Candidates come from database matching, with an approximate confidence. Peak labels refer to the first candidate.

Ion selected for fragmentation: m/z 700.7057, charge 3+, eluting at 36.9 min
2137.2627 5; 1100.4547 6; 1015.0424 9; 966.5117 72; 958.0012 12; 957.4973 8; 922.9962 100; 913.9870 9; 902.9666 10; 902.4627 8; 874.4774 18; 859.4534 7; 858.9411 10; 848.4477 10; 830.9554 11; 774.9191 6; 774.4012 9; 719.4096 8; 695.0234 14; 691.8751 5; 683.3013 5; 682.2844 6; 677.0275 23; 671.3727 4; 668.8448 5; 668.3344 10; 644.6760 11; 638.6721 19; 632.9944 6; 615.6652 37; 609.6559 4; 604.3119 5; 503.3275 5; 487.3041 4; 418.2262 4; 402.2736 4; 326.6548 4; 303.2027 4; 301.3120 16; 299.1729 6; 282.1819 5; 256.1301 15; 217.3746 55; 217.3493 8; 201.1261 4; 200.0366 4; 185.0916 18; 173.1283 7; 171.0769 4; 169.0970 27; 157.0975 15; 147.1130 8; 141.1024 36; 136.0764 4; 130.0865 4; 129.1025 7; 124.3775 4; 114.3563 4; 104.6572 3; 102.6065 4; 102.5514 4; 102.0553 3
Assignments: 147.1130 is y1; 503.3275 is y4; 719.4096 is y6; 848.4477 is y7; 774.4012 is y13 2+; 830.9554 is y14 2+; 874.4774 is y15 2+; 922.9962 is y16 2+; 615.6652 is y16 3+; 966.5117 is y17 2+; 644.6760 is y17 3+; 1015.0424 is y18 2+; 677.0275 is y18 3+; 169.0970 is b2; 256.1301 is b3; 129.1025 is y1-H2O; 130.0865 is y1-NH3; 913.9870 is y16-H2O 2+; 957.4973 is y17-H2O 2+; 958.0012 is y17-NH3 2+; 141.1024 is a2; 695.0234 is prec-NH3 3+; 157.0975 is int(PS-CO); 185.0916 is int(PS); 102.0553 is imm E
Matches:
1. APSPSINRQTSIETDRVTK | high
PTMs: none
Chemical formula: C87H150N28O32
Theoretical neutral mass: 2099.0971 Da
Matched intensity: 64%
Bonds covered: 10 of 18
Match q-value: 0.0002

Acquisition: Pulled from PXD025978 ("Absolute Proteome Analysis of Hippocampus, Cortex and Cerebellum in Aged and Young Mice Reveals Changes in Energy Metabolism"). The specimen is from Mus musculus. Sample conditions: strain: C57BL/10J; extract: SDS lysate, MED FASP LysC and trypsin digest. Proteins were subjected to digestion with trypsin. Acquisition details: instrument Q Exactive HF, fragmentation HCD.